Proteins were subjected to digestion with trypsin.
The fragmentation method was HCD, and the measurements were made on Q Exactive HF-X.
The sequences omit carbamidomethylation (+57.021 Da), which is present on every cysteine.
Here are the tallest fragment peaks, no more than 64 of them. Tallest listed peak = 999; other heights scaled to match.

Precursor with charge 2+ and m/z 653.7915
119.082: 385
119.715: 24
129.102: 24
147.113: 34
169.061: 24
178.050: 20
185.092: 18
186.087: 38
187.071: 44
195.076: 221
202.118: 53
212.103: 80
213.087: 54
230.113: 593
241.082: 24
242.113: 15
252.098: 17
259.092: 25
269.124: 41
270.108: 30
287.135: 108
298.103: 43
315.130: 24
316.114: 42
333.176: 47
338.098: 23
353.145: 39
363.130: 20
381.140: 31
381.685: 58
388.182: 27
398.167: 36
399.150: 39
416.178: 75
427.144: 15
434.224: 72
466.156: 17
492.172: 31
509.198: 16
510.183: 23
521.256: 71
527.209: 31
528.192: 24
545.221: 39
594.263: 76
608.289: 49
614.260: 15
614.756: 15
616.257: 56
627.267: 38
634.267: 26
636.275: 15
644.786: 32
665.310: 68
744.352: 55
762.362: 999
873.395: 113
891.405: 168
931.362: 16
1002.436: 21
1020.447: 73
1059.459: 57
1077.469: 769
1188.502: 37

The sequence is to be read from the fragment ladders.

The precursor sits at m/z 653.7915 with charge 2+, so the neutral mass is 1305.568 Da.

y ladder from the C-terminus, baseline water + proton = 19.018:
y1 147.113: +128.095 = K
y ion 333.176: +186.063 = a gap consistent with W, or A + D, or E + G
y ion 434.224: +101.048 = T
y ion 521.256: +87.032 = S
y ion 608.289: +87.033 = S
y ion 665.310: +57.021 = G
y ion 762.362: +97.052 = P
y ion 891.405: +129.043 = E
y ion 1020.447: +129.042 = E
y ion 1077.469: +57.022 = G
Last y ion to MH+: 229.11 = a gap consistent with Q + T

b ions: N-terminus first, starting mass one proton (1.007):
b2 230.113: +229.106 = a gap consistent with Q + T
b3 287.135: +57.022 = G
b4 416.178: +129.043 = E
b5 545.221: +129.043 = E

Result: <gap 229.106>GEEPGSST<gap 186.063>K, incomplete where a mass is shown.

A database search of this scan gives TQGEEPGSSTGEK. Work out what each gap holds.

TQ weighs 229.106, for the gap of 229.106.
GE weighs 186.064, for the gap of 186.063.
Whole peptide: calculated 1305.568 Da, measured 1305.568.

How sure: secure, 99%
Fragment matches: 762.36: y8; 1077.47: y11; 230.11: b2; 891.41: y9; 873.40: y9-18; 287.14: b3; 212.10: b2-18; 594.26: y12-18^2; 416.18: b4; 1020.45: y10; 434.22: y4; 521.26: y5; 665.31: y7; 381.69: y8^2; 1059.46: y11-18; 744.35: y8-18; 213.09: b2-17; 202.12: a2; 608.29: y6; 333.18: y3; 187.07: GE internal; 298.10: GEE-18 internal; 316.11: GEE internal; 269.12: b3-18; 399.15: b4-17; 545.22: b5; 186.09: QG internal; 1188.50: y12-17; 398.17: b4-18; 147.11: y1; 644.79: p-18^2; 527.21: b5-18; 270.11: b3-17; 388.18: a4; 259.09: EE internal; 315.13: QGE internal; 528.19: b5-17; 169.06: GE-18 internal; 241.08: EE-18 internal; 129.10: y1-18; 1002.44: y10-18; 242.11: PGS internal